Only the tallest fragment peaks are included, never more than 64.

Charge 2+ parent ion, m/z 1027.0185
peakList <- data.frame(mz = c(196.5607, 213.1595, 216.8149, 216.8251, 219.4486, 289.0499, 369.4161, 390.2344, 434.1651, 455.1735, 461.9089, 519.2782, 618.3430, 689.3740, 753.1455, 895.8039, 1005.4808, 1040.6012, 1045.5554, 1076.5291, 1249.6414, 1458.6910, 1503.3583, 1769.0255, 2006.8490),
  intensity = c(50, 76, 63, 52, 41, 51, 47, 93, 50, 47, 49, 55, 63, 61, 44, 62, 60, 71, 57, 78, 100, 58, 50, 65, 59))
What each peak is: 390.2344 y4+, 519.2782 y5+, 618.3430 y6+, 689.3740 y7+, 1045.5554 y10+, 1249.6414 y12+, 213.1595 b2+, 434.1651 int DNFG
Candidate: LVSQDNFGFDLQAVEAATK, 0.90
PTMs: none
Formula: C91H141N23O31
Intensity explained: 37%
Bonds covered: 7 of 18
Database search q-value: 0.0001
Protein: Spectrin beta chain (SPTBN1, A0A671WI59)
Measured neutral mass: 2052.022 Da

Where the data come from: In terms of species, the sample is from Sparus aurata. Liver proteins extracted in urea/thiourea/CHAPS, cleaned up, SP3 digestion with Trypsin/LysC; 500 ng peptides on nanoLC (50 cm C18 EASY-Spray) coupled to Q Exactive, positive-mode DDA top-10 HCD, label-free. Conditions of this sample: material: liver; trial: net handling; time: 45 days. The enzyme used for digestion was trypsin. Tandem mass spectra were obtained on Q Exactive.